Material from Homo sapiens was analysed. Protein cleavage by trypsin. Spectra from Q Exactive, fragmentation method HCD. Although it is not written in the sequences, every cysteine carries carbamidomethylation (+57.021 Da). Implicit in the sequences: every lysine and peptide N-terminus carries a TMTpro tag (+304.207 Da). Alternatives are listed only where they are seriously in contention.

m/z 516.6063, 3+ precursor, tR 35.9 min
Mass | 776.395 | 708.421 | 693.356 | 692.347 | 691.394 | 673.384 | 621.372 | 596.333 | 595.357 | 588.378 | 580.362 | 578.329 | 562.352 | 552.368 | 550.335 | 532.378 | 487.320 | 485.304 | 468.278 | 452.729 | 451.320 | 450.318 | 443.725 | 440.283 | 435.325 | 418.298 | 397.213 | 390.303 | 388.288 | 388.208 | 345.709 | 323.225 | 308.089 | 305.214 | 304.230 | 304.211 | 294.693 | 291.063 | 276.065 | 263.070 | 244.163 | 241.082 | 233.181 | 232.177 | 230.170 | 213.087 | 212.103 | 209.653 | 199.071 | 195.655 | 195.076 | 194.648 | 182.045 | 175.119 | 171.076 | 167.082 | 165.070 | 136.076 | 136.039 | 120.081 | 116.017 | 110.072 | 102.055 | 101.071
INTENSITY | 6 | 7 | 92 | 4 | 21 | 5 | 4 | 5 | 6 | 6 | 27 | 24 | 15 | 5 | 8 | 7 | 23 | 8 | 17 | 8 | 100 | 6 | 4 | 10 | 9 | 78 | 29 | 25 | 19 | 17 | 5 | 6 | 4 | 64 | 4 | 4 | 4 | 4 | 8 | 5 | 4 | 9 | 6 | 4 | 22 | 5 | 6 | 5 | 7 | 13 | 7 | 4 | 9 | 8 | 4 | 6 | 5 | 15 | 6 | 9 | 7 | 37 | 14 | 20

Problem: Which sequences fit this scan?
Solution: LCDM[Oxidation]QEK
Confidence in the match: secure, 99%

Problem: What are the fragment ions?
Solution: 451.320: y1, 580.362: y2, 708.421: y3, 418.298: b1, 578.329: b2, 693.356: b3, 562.352: y2-H2O, 691.394: y3-NH3, 345.709: y3-H2O++, 776.395: b4-CH4SO, 390.303: a1, 550.335: a2, 263.070: internal DM[Oxidation], 276.065: internal CD, 101.071: imm. Q, 102.055: imm. E, 305.214: intact tag